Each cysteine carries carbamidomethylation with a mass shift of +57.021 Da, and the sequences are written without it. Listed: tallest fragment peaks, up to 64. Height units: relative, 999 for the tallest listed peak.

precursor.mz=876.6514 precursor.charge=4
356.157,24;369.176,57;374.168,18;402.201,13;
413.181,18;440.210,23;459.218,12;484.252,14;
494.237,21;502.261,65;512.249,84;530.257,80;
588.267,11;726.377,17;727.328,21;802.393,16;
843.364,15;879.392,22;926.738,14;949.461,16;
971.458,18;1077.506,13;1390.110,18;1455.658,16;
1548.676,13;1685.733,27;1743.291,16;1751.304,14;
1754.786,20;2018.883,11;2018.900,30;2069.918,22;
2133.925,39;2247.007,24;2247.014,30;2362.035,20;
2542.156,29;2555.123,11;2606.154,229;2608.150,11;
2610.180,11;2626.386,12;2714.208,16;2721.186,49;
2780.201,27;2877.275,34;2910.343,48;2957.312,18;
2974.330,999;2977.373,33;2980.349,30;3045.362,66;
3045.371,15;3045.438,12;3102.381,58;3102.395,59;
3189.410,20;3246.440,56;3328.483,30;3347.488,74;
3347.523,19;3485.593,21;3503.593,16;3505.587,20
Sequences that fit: {"GVTGSGAPVGDPFDIDYVAHEM[Oxidation]GHQ[Deamidated]FGANHTFR": "75%", "none of these": "25%"}
Ion assignments:
  802.393 y7
  949.461 y8 +F
  1548.676 y13
  1685.733 y14 +H
  843.364 y14^2
  2018.900 y17 +YVA
  2133.925 y18 +D
  2247.007 y19 +I
  2362.035 y20 +D
  2606.154 y22 +PF
  2721.186 y23 +D
  926.738 y24^3 +G
  2877.275 y25 +V
  2974.330 y26 +P
  3045.362 y27 +A
  3102.381 y28 +G
  3189.410 y29 +S
  3246.440 y30 +G
  3347.488 y31 +T
  402.201 b5
  459.218 b6 +G
  530.257 b7 +A
  726.377 b9 +PV
  2555.123 b25
  2069.918 y18-64
  2542.156 y22-64
  2714.208 y24-64
  2910.343 y26-64
  2957.312 y26-17
  512.249 b7-18
  502.261 a7
  3503.593 precursor
  369.176 int(PVGD)
  588.267 int(PFDID)

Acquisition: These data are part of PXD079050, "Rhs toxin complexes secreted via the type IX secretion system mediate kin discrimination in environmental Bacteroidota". Origin (species): Chryseobacterium nematophagum. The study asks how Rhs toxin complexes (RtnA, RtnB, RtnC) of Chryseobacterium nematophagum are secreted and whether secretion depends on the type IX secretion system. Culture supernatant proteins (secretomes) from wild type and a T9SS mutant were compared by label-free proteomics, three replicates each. The sample: material: culture supernatant (secreted proteins); genotype: wild type; time: overnight culture; extract: TCA precipitation. The protease used was trypsin. Spectra were acquired on timsTOF HT.